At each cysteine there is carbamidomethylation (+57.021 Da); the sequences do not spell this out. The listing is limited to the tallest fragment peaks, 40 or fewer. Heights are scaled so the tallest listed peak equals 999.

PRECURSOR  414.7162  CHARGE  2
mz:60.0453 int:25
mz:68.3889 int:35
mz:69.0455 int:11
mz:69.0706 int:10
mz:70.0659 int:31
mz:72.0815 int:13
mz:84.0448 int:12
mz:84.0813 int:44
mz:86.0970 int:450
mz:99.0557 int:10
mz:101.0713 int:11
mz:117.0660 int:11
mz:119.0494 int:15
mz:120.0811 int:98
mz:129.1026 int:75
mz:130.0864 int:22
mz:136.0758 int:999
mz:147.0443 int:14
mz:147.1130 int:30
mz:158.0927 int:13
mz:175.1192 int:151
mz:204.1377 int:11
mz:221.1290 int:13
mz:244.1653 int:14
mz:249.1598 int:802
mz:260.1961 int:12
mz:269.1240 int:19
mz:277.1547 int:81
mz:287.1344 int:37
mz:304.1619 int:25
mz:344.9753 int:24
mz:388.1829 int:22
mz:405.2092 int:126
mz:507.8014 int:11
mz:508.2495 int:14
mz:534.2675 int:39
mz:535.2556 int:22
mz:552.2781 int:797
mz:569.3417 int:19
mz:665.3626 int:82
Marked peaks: 147.1130 y1 +K | 204.1377 y2 +G | 405.2092 b3 +KFE | 129.1026 y1-H2O | 130.0864 y1-NH3 | 535.2556 y5-H2O | 388.1829 b3-NH3 | 84.0448 Imm-E-H2O | 84.0813 Imm-K-NH3 | 120.0811 Imm-F | 136.0758 Imm-Y
Peptide matches:
1) KFEGYGK (prob. 75%)
Precursor neutral mass: 827.418 Da

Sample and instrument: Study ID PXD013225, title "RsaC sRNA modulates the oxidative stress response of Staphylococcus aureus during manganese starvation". In terms of species, the sample is from Staphylococcus aureus. Experimental condition: material: cytoplasmic proteins; method: label-free nanoLC-MS/MS. Proteins were digested with trypsin.